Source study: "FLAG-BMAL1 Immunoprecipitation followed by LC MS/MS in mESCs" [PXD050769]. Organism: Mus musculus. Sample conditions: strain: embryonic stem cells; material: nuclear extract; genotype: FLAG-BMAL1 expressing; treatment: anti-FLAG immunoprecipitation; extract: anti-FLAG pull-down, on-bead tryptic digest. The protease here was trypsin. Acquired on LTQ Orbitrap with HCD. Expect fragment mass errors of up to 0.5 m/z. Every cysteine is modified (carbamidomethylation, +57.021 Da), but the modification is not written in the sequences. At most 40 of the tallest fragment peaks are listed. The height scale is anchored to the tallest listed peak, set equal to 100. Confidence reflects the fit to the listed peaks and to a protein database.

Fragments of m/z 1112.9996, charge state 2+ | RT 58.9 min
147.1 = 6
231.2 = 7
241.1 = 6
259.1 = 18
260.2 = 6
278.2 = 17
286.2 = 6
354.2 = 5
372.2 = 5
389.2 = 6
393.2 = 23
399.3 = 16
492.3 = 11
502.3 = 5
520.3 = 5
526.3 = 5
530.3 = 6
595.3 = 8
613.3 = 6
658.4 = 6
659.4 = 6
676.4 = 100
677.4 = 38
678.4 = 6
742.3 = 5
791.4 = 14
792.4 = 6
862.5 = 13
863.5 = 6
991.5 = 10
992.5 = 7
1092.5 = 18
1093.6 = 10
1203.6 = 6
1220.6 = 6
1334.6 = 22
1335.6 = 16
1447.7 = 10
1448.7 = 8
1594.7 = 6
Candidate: EELN[+0.9840]GSFLNQTEADPSVDMK
Assignment confidence: 90%
Elemental formula: C93H145N23O38S; Intensity explained: 83%; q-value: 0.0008; From protein: Serine/arginine repetitive matrix protein 2 (Srrm2, Q8BTI8); Protein positions: 1310-1329; Taxon: Mus musculus; Neutral mass: 2223.985 Da; Order not fixed by the main ion series: N4-S6, P15-S16
Fragment assignments: y1 at 147.1, y2 at 278.2, y3 at 393.2, y4 at 492.3, y6 at 676.4, y7 at 791.4, y8 at 862.5, y9 at 991.5, y10 at 1092.5, y11 at 1220.6, y12 at 1334.6, y13 at 1447.7, y14 at 1594.7, b2 at 259.1, b3 at 372.2, y6-H2O at 658.4, y11-NH3 at 1203.6, b2-H2O at 241.1, b3-H2O at 354.2, b5-H2O at 526.3, b6-H2O at 613.3, a2 at 231.2, y6 M+1 at 677.4, y7 M+1 at 792.4, y9 M+1 at 992.5, y10 M+1 at 1093.6, y12 M+1 at 1335.6, y13 M+1 at 1448.7